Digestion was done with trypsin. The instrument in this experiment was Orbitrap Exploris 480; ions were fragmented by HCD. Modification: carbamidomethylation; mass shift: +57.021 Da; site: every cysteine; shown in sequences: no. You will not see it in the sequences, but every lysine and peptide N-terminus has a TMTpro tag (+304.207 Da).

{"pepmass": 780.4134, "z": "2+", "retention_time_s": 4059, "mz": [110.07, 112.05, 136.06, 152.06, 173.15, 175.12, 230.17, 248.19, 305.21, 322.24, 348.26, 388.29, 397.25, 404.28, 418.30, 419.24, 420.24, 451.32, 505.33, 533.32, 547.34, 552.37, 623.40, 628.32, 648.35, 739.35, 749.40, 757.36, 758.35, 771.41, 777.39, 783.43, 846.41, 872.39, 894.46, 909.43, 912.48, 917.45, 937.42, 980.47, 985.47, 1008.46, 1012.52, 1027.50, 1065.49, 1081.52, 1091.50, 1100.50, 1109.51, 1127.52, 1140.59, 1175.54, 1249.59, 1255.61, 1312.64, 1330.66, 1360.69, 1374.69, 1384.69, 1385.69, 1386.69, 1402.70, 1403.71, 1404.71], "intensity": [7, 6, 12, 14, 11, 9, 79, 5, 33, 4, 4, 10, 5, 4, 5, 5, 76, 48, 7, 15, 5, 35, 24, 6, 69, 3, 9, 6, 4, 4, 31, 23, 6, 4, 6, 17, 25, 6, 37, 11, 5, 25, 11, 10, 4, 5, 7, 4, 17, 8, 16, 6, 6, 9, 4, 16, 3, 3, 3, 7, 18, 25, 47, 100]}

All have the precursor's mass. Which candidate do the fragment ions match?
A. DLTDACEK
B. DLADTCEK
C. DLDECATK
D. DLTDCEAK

Candidate C.

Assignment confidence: almost certain
Peak identities: 420.24 is b1+ | 648.35 is b3+ | 451.32 is y1+ | 937.42 is b5+ | 552.37 is y2+ | 305.21 is cleaved tag | 777.39 is b4+ | 1008.46 is b6+ | 912.48 is y5+ | 623.40 is y3+ | 783.43 is y4+ | 1109.51 is b7+ | 909.43 is a5+ | 1140.59 is y7+ | 533.32 is b2+ | 980.47 is a6+ | 1027.50 is y6+ | 749.40 is a4+ | 1091.50 is b7-H2O+ | 505.33 is a2+ | 894.46 is y5-H2O+ | 1081.52 is a7+ | 771.41 is precursor-H2O++